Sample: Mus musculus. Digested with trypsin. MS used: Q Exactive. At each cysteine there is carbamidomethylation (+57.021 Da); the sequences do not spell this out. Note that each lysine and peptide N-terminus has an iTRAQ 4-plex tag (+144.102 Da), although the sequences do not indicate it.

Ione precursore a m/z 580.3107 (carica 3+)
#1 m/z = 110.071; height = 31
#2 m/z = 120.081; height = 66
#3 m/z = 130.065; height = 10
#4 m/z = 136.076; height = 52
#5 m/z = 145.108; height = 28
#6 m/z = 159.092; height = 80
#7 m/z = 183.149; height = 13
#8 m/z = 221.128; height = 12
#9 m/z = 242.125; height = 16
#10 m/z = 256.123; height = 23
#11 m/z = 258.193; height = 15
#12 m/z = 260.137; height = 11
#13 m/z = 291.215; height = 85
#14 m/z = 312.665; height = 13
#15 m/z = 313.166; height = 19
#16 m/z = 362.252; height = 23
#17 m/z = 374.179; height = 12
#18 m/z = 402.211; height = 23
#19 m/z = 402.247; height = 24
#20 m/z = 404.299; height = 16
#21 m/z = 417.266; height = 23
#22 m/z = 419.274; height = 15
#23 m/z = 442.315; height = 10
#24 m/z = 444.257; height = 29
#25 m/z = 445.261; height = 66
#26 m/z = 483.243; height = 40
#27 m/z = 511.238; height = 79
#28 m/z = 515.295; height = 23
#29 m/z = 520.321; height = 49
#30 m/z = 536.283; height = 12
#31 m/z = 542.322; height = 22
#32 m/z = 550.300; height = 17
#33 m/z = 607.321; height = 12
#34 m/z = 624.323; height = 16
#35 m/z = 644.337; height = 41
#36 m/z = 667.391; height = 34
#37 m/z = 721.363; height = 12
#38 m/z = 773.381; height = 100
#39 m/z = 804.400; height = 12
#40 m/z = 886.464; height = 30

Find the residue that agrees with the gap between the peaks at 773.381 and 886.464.
The distance between the peaks is 113.083, which fits the residue mass of leucine or isoleucine (L/I), 113.084.

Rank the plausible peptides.
EQLEEIWFTQK
Confidence in the match: near certain

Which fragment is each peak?
y1 (291.215) | y2 (419.274) | y3 (520.321) | y4 (667.391) | b2 (402.211) | b3 (515.295) | b4 (644.337) | b5 (773.381) | b6 (886.464) | y2-NH3 (402.247) | imm. F (120.081) | imm. W (159.092) | intact tag (145.108)

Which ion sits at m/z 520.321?
The identity of the m/z 520.321 peak is y3: the last 3 residues (TQK), charge 1+.

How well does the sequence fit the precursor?
By calculation the m/z is 580.3133, which means an error of -4.5 ppm.

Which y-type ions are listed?
y1, y2, y3 and y4.

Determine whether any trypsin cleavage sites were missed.
No, none.